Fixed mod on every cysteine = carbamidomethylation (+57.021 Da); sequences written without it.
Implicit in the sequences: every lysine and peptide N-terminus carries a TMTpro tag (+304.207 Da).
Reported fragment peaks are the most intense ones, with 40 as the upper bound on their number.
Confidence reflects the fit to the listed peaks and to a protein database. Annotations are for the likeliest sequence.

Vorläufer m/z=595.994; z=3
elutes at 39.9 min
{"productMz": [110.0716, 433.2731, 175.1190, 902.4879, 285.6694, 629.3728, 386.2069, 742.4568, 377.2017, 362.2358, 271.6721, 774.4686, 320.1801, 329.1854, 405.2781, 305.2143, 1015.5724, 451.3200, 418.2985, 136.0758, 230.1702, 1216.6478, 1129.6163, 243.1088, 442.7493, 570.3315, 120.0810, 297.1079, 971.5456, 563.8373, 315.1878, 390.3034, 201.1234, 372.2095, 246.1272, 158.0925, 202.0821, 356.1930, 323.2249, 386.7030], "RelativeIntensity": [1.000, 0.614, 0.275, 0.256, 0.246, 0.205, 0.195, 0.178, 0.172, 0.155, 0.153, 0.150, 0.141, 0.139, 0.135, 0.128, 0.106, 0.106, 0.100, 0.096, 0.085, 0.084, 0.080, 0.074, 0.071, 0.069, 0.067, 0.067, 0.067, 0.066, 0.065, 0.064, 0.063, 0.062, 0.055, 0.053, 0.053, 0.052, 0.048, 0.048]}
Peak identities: 110.0716: H immonium | 158.0925: y1-NH3 | 175.1190: y1 | 202.0821: internal SN | 243.1088: internal NQ | 285.6694: b3 2+ | 305.2143: tag ion | 315.1878: y5 2+ | 320.1801: b4-H2O 2+ | 329.1854: b4 2+ | 356.1930: internal INQ | 362.2358: b1 | 377.2017: b5-H2O 2+ | 386.2069: b5 2+ | 405.2781: a2 | 433.2731: b2 | 442.7493: b6 2+ | 570.3315: b3 | 629.3728: y5 | 742.4568: y6 | 902.4879: y7 | 1015.5724: y8 | 1129.6163: y9 | 1216.6478: y10
First choice: GAHSNLCINQLVR (0.99)
Modifications: only the fixed ones
Theoretical neutral mass: 1784.9640 Da
Matched intensity: 78%
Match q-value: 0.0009
Protein: Isovaleryl-CoA dehydrogenase, mitochondrial (IVD, P26440)
Protein positions: 130-142
Species: Homo sapiens
Measured neutral mass: 1784.960 Da

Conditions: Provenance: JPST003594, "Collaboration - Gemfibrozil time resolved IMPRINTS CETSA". Taxon: Homo sapiens. Recorded for this sample: strain: PC3; fraction: 12. The peptides come from proteins digested with trypsin. How were the spectra acquired? On Q Exactive, using HCD.